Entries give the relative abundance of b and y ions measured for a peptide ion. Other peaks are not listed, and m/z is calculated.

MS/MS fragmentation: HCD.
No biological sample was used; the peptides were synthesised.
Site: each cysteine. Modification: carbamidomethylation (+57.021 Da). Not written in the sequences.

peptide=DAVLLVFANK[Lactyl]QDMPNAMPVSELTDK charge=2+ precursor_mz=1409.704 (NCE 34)
```
    888.467 1000 [y8]
    286.140 545 [b3]
    399.224 465 [b4]
    512.308 442 [b5]
    1301.641 422 [y12]
    692.346 244 [y6]
    363.187 155 [y3]
    611.376 143 [b6]
    476.271 139 [y4]
    1019.508 121 [y9]
    1143.641 102 [b10]
    1432.681 95 [y13]
    187.071 82 [b2]
    1547.708 77 [y14]
    758.445 60 [b7]
    262.140 60 [y2]
    1090.545 55 [y10]
    829.482 53 [b8]
    147.113 44 [y1]
    605.314 37 [y5]
```

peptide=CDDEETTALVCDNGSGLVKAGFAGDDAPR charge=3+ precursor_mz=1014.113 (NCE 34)
```
    343.209 1000 [y3]
    905.411 883 [y9]
    272.172 789 [y2]
    976.448 644 [y10]
    458.236 489 [y4]
    175.119 396 [y1]
    701.321 379 [y7]
    630.284 378 [y6]
    573.263 75 [y5]
    848.390 70 [y8]
```

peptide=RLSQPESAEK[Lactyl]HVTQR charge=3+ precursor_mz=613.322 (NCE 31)
```
    503.294 1000 [y4]
    640.353 897 [y5]
    485.283 729 [b4]
    404.225 709 [y3]
    998.490 535 [b9]
    320.680 497 [y5²⁺]
    175.119 479 [y1]
    668.336 412 [b11²⁺]
    420.738 406 [y6²⁺]
    711.378 377 [b6]
    1198.606 327 [b10]
    840.469 300 [y6]
    303.178 200 [y2]
    869.448 176 [b8]
    969.511 167 [y7]
    564.294 154 [y9²⁺]
    832.424 149 [b14²⁺]
    798.410 148 [b7]
    1127.580 110 [y9]
    435.227 100 [b8²⁺]
    520.778 98 [y8²⁺]
    677.341 93 [y11²⁺]
    717.870 91 [b12²⁺]
    356.193 73 [b6²⁺]
    357.224 37 [b3]
    399.709 35 [b7²⁺]
    1256.623 31 [y10]
    243.145 25 [b4²⁺]
    1040.548 20 [y8]
    291.672 19 [b5²⁺]
    741.371 13 [y12²⁺]
    599.807 11 [b10²⁺]
    582.336 6 [b5]
```

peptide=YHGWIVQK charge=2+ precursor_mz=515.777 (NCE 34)
```
    301.130 1000 [b2]
    434.245 553 [y7²⁺]
    730.425 546 [y6]
    147.113 340 [y1]
    657.314 304 [b5]
    275.171 277 [y2]
    374.240 260 [y3]
    358.151 221 [b3]
    544.230 164 [b4]
    756.383 146 [b6]
    487.324 94 [y4]
    673.403 78 [y5]
    867.484 45 [y7]
    884.441 33 [b7]
    244.166 32 [y4²⁺]
```

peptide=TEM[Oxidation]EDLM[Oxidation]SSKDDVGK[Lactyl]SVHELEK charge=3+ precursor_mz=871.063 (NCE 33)
```
    1098.579 1000 [y9]
    841.441 918 [y7]
    655.341 897 [y5]
    231.098 728 [b2]
    518.282 555 [y4]
    147.113 432 [y1]
    865.434 363 [y15²⁺]
    995.494 325 [y17²⁺]
    938.951 315 [y16²⁺]
    1427.701 292 [y12]
    276.155 254 [y2]
    754.409 250 [y6]
    1197.647 247 [y10]
    1117.528 241 [y19²⁺]
    549.793 239 [y9²⁺]
    1312.674 213 [y11]
    1053.007 198 [y18²⁺]
    389.239 197 [y3]
    821.918 187 [y14²⁺]
    378.133 170 [b3]
    778.402 155 [y13²⁺]
    1191.046 153 [y20²⁺]
    622.202 151 [b5]
```

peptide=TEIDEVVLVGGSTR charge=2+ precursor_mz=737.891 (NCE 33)
```
    788.462 1000 [y8]
    231.098 849 [b2]
    689.394 748 [y7]
    477.242 740 [y5]
    1131.600 674 [y11]
    576.310 523 [y6]
    887.531 404 [y9]
    1244.684 315 [y12]
    1016.573 269 [y10]
    175.119 204 [y1]
    420.220 160 [y4]
    459.209 116 [b4]
    344.182 116 [b3]
    588.251 114 [b5]
    687.320 74 [b6]
    786.388 36 [b7]
    363.199 35 [y3]
    998.540 33 [b9]
```